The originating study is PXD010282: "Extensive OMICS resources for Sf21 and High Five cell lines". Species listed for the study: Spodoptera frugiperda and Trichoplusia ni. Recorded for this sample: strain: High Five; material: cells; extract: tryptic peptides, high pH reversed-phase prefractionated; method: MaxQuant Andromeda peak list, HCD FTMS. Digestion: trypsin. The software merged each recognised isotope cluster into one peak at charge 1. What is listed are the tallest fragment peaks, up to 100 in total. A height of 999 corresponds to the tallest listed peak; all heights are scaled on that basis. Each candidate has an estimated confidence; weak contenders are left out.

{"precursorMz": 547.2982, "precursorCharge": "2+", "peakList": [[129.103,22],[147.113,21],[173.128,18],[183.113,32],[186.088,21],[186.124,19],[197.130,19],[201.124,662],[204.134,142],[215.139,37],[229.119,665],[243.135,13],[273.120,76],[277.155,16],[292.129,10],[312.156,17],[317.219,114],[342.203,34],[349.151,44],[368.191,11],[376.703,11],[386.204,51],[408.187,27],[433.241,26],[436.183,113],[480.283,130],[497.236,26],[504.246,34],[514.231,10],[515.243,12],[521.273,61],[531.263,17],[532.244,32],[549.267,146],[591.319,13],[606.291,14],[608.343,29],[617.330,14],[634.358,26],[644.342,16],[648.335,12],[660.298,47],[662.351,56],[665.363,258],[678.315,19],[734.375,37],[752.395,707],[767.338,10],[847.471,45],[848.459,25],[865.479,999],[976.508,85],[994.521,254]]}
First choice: VELSGQYIGK
Conf.: 99%
Chemical formula: C49H80N12O16 | Theoretical neutral mass: 1092.5815 Da | Explained intensity: 87% | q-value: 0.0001 | Measured neutral mass: 1092.582 Da
Peak labels:
- 147.113: y1
- 204.134: y2
- 317.219: y3
- 480.283: y4
- 608.343: y5
- 665.363: y6
- 752.395: y7
- 376.703: y7²⁺
- 865.479: y8
- 433.241: y8²⁺
- 994.521: y9
- 229.119: b2
- 342.203: b3
- 129.103: y1-H2O
- 186.124: y2-H2O
- 591.319: y5-NH3
- 648.335: y6-NH3
- 368.191: y7-NH3²⁺
- 847.471: y8-H2O
- 848.459: y8-NH3
- 976.508: y9-H2O
- 201.124: a2
- 186.088: int GQ
- 215.139: int EL-CO
- 243.135: int EL
- 273.120: int SGQ
- 277.155: int YI
- 292.129: int QY
- 349.151: int GQY
- 386.204: int LSGQ
- 436.183: int SGQY